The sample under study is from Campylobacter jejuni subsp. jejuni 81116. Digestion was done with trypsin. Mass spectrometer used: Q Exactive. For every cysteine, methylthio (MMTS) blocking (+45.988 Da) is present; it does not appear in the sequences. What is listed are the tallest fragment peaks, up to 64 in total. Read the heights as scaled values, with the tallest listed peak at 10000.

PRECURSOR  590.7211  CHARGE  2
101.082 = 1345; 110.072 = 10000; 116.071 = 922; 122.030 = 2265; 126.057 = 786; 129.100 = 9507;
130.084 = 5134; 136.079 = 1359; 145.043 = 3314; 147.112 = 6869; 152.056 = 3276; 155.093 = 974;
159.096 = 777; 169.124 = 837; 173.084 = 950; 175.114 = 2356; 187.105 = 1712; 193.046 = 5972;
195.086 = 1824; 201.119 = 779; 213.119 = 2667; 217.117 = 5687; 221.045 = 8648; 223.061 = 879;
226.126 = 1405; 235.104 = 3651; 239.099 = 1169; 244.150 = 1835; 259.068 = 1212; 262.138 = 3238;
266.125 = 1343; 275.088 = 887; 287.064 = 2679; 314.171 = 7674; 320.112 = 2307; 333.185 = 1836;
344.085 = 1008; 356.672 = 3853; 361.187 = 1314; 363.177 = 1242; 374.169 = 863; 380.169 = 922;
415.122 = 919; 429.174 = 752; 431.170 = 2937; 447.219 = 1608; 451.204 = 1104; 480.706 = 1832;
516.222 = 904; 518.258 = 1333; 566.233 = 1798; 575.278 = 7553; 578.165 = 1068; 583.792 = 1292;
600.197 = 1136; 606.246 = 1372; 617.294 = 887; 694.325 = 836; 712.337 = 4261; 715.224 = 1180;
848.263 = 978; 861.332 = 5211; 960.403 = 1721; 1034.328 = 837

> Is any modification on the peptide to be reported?
No, none.

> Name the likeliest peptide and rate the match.
CAVCHGANADK (firm, 99%)

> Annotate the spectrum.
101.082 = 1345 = none; 110.072 = 10000 = imm(H); 116.071 = 922 = none; 122.030 = 2265 = none; 126.057 = 786 = none; 129.100 = 9507 = none;
130.084 = 5134 = y1-NH3; 136.079 = 1359 = none; 145.043 = 3314 = none; 147.112 = 6869 = y1; 152.056 = 3276 = none; 155.093 = 974 = none;
159.096 = 777 = none; 169.124 = 837 = none; 173.084 = 950 = none; 175.114 = 2356 = none; 187.105 = 1712 = none; 193.046 = 5972 = a2;
195.086 = 1824 = int HG; 201.119 = 779 = none; 213.119 = 2667 = none; 217.117 = 5687 = none; 221.045 = 8648 = b2; 223.061 = 879 = none;
226.126 = 1405 = none; 235.104 = 3651 = none; 239.099 = 1169 = none; 244.150 = 1835 = none; 259.068 = 1212 = int CH-CO; 262.138 = 3238 = y2;
266.125 = 1343 = int HGA; 275.088 = 887 = none; 287.064 = 2679 = int CH; 314.171 = 7674 = none; 320.112 = 2307 = b3; 333.185 = 1836 = none;
344.085 = 1008 = int CHG; 356.672 = 3853 = y7^2; 361.187 = 1314 = none; 363.177 = 1242 = none; 374.169 = 863 = none; 380.169 = 922 = int HGAN;
415.122 = 919 = int CHGA; 429.174 = 752 = none; 431.170 = 2937 = y8^2; 447.219 = 1608 = y4; 451.204 = 1104 = none; 480.706 = 1832 = y9^2;
516.222 = 904 = y10^2; 518.258 = 1333 = y5; 566.233 = 1798 = none; 575.278 = 7553 = y6; 578.165 = 1068 = none; 583.792 = 1292 = none;
600.197 = 1136 = none; 606.246 = 1372 = none; 617.294 = 887 = none; 694.325 = 836 = y7-H2O; 712.337 = 4261 = y7; 715.224 = 1180 = none;
848.263 = 978 = b8; 861.332 = 5211 = y8; 960.403 = 1721 = y9; 1034.328 = 837 = b10

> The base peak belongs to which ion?
The identity of the m/z 110.072 peak is imm(H): the immonium ion of histidine.

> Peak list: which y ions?
y1, y2, y4, y5, y6, y7, y8, y9 and y10.

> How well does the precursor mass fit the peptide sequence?
That is an error of -1.4 ppm, since the calculated m/z is 590.7219.